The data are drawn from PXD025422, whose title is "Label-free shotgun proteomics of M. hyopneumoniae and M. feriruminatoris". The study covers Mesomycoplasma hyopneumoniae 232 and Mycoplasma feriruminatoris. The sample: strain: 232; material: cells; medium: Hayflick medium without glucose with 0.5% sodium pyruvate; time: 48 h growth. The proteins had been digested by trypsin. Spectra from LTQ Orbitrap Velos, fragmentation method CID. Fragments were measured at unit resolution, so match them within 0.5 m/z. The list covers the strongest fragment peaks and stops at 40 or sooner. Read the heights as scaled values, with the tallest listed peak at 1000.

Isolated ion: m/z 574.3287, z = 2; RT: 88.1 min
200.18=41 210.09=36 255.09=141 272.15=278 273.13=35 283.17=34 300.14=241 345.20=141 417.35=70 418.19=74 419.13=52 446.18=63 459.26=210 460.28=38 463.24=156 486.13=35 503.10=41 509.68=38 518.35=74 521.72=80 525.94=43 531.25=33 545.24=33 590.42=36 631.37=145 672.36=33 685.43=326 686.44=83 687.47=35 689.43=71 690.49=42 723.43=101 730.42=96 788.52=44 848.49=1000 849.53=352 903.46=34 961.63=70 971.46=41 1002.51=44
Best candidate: WLYLLNPTK, probability 99%
Mods: none
Chemical formula: C57H86N12O13
Theoretical neutral mass: 1146.6437 Da
Error: -0.8 ppm
Matched intensity: 68%
Backbone bonds with an ion: 5 of 8
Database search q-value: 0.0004
Organism: Mesomycoplasma hyopneumoniae
Precursor neutral mass: 1146.643 Da
Peptide ends: one end was not made by the enzyme
Peak labels: a2 at 272.15; b2-17 at 283.17; b2 at 300.14; y3 at 345.20; b3-17 at 446.18; y4 at 459.26; y4 isotope at 460.28; b3 at 463.24; b5-17 at 672.36; y6 at 685.43; y6 isotope at 686.44; b5 at 689.43; y7 at 848.49; y7 isotope at 849.53; y8 at 961.63